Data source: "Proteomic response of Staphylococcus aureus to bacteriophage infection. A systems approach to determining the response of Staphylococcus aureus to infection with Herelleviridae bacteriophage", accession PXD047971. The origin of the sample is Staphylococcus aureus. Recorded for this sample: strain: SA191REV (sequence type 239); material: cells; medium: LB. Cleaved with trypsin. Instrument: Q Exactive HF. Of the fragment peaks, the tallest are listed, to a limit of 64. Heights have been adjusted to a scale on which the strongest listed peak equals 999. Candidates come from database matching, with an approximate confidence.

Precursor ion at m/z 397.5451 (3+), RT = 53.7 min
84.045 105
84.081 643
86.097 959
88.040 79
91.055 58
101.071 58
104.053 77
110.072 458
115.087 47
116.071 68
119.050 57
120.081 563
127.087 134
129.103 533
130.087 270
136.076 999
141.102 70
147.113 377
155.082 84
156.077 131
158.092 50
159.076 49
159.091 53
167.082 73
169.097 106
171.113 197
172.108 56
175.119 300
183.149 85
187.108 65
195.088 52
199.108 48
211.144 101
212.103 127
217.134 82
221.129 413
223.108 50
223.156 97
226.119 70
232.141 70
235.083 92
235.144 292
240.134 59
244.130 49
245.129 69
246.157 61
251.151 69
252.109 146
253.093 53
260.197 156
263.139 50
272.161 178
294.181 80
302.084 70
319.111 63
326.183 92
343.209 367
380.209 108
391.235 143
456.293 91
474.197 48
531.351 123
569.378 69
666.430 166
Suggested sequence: TPPNFDKPFK
Posterior probability: 90%
Alternatives: none
PTMs: none | Elemental formula: C57H83N13O15 | Monoisotopic mass: 1189.6132 Da | Mass error: +0.3 ppm | Intensity explained: 28% | Protein: Teichoic acid D-alanyltransferase (dltB, Q53662) | Species: Staphylococcus aureus | Order not shown by the fragments: T1-P2, P3-K7
Fragment matches:
| m/z | ion |
|---|---|
| 84.081 | K-NH3 immonium |
| 88.040 | D immonium |
| 120.081 | F immonium |
| 129.103 | y1-H2O |
| 130.087 | y1-NH3 |
| 147.113 | y1 |
| 171.113 | a2 |
| 199.108 | b2 |
| 294.181 | y2 |
| 391.235 | y3 |